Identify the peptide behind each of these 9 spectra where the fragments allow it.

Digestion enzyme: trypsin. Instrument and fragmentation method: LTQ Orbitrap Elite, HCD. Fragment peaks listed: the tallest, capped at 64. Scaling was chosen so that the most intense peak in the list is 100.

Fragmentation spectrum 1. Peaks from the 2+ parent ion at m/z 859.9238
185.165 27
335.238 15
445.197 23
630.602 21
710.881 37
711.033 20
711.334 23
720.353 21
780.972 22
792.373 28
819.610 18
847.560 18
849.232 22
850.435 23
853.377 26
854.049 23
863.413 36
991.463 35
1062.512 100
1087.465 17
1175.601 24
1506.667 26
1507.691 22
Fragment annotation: y8 (792.373) | y9 +A (863.413) | y10 +Q (991.463) | y11 +A (1062.512) | y12 +I (1175.601) | y15 +DDT (1506.667) | a2 (185.165) | internal-DDTI (445.197)
Peptide candidates:
- LVDDTIAQAQ(deam)TSGEAAK (leaning, 80%)

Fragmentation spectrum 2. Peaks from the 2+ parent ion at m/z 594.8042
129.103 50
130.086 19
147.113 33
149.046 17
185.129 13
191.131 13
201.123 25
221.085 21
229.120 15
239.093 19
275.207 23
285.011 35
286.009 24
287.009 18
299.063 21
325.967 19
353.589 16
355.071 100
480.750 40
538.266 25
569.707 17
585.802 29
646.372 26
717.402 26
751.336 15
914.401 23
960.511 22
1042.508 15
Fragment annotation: y1 +K (147.113) | y2 +K (275.207) | y5 +HAY (646.372) | y6 +A (717.402) | y8^2+ +NQ(deam) (480.750) | y9^2+ +D (538.266) | b2 +LD (229.120) | b7 (751.336) | b8 +Y (914.401) | b9 +K (1042.508) | y1-18 (129.103) | y1-17 (130.086) | a2 (201.123) | prec-18^2+ (585.802)
Peptide candidates:
- LDNQ(deam)AHAYKK (leaning, 80%)
- LDN(deam)QAHAYKK (doubtful, 20%)
These differ only in where the modification sits.

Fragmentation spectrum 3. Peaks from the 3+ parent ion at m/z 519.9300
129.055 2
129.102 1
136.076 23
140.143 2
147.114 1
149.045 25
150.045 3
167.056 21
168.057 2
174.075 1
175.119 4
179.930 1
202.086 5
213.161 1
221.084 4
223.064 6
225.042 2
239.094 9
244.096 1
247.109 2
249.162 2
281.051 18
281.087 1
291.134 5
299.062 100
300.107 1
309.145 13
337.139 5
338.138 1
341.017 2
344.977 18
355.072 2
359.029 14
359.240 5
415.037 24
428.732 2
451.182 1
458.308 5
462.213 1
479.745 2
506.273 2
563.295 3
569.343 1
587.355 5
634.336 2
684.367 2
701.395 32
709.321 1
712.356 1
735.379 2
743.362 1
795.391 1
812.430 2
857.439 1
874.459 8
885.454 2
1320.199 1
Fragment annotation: y1 +R (175.119) | y4 +PAY (506.273) | y5 +G (563.295) | y6 +A (634.336) | y7 +T (735.379) | b6 (709.321) | imm(Y) (136.076)
Peptide candidates:
- KSQYDSITAGPAYR via the M+1 peak (fairly confident, 90%)
Elemental formula: C68H105N19O23 | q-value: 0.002

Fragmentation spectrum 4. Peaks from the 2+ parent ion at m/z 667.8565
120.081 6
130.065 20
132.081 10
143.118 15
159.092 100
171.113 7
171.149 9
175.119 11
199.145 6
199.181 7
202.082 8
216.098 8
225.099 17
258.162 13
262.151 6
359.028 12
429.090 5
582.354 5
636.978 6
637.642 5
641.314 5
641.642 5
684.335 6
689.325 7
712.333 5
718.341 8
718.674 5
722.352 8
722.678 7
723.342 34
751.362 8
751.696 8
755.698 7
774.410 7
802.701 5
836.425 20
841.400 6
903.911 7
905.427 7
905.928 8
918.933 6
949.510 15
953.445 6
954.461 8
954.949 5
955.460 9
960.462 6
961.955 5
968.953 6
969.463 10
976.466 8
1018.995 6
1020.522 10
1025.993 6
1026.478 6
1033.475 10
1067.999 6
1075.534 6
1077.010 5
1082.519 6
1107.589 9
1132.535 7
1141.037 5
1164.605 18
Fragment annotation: y1 +R (175.119) | y6 (723.342) | y7 +I (836.425) | y8 +L (949.510) | y10 +SA (1107.589) | y11 +G (1164.605) | b2 +AV (171.113) | a2 (143.118) | internal-GSA (216.098) | imm(F) (120.081)
Peptide candidates:
- AVGSALIGQ(deam)NFTR (tentative, 60%)
- AVGSALIGQN(deam)FTR (doubtful, 35%)
These differ only in where the modification sits.

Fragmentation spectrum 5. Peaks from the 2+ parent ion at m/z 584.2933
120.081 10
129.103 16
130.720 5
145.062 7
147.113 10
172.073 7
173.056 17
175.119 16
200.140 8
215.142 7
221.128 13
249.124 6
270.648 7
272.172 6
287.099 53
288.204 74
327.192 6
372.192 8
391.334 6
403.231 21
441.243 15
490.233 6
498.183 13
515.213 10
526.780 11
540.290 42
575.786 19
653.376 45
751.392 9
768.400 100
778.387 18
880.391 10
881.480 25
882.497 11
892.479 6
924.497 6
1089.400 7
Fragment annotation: y1 +R (175.119) | y2 +L (288.204) | y3 +D (403.231) | y4 +H (540.290) | y5 +L (653.376) | y5^2+ (327.192) | y6 +D (768.400) | y7 +I (881.480) | y7^2+ (441.243) | y9^2+ +GN (526.780) | b2 +N(deam)G (173.056) | b3 +N (287.099) | b5 +ID (515.213) | b8 +LHD (880.391) | b5-17 (498.183) | a2 (145.062) | prec-17^2+ (575.786) | internal-GN (172.073)
Peptide candidates:
- N(deam)GNIDLHDLR (confident, 99%)
Elemental formula: C48H78N16O18 | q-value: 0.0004

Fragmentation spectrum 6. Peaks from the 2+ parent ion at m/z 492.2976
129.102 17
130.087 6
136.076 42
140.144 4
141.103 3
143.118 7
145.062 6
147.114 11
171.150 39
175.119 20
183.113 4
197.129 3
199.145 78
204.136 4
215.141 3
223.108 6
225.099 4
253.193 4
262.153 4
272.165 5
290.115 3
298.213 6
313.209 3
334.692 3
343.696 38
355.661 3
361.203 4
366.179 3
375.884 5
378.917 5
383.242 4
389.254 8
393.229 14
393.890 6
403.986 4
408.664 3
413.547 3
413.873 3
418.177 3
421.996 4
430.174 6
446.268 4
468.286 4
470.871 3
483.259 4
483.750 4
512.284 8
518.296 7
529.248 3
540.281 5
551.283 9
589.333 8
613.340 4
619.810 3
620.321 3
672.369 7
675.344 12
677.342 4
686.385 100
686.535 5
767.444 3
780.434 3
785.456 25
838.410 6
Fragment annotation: y1 +K (147.114) | y3 +GK(cam) (389.254) | y4 +E (518.296) | y5 +A (589.333) | y6 +P (686.385) | y6^2+ (343.696) | y7 +V (785.456) | y7^2+ (393.229) | b2 +VV (199.145) | b3 +V (298.213) | y1-18 (129.102) | y1-17 (130.087) | y6-18^2+ (334.692) | y7-18 (767.444) | a2 (171.150) | internal-VP (197.129) | internal-PAEGK(cam) (540.281)
Peptide candidates:
- VVVPAEGK(cam)K (leaning, 70%)

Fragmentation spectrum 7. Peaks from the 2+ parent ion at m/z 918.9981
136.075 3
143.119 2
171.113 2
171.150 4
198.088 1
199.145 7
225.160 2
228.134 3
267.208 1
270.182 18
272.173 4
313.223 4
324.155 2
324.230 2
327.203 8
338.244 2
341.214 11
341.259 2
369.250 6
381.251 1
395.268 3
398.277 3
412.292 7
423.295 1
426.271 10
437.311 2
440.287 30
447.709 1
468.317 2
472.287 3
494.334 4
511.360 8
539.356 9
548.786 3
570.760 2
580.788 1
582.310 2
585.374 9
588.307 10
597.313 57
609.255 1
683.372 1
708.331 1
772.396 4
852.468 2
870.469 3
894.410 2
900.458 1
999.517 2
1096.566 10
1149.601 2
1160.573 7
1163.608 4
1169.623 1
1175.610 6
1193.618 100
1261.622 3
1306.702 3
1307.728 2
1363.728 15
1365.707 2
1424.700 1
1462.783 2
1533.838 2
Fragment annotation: none made
Peptide candidates: not identified

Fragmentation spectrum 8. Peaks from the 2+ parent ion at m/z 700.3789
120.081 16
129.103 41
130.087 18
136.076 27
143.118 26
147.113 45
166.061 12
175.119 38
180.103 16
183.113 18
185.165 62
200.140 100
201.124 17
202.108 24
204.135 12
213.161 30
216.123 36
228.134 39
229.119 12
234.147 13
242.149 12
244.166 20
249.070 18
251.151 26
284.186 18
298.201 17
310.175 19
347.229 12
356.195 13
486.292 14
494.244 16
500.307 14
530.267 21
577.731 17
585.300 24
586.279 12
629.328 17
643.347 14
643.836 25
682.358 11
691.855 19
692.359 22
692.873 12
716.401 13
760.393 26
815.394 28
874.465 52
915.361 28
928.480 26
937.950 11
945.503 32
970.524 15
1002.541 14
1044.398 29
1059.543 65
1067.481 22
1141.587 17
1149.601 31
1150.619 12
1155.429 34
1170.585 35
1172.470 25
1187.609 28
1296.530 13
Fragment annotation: y1 +R (175.119) | y6 (716.401) | y8 +SA (874.465) | y9 +A (945.503) | y10 +N (1059.543) | y10^2+ (530.267) | y11 +Q (1187.609) | y12^2+ +V (643.836) | b2 +IV (213.161) | y9-17 (928.480) | y11-17 (1170.585) | y11-18^2+ (585.300) | a2 (185.165) | prec-17^2+ (691.855) | prec-17^2+ isotope (692.359)
Peptide candidates:
- IVQNASADELLAR (confident, 99%)
Elemental formula: C59H102N18O21 | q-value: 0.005

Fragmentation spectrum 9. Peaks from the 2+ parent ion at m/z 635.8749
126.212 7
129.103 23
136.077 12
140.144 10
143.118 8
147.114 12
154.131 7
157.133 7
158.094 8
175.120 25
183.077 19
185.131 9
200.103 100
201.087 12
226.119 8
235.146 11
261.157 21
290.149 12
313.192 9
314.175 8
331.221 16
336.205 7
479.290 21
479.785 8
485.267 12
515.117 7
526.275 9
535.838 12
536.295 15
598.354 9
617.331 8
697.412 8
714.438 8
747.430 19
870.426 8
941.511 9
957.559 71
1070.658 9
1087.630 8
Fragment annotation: y1 +K (147.114) | y2 +N (261.157) | y6 (747.430) | y8 +PL (957.559) | y8^2+ (479.290) | y9 +L (1070.658) | y9^2+ (535.838) | b2 +AQ (200.103) | b3 +L (313.192) | y1-18 (129.103) | b2-17 (183.077) | internal-PLHH (485.267)
Peptide candidates:
- AQLPLHHLVNK via the M+1 peak (confident, 99%)
Elemental formula: C58H96N18O14 | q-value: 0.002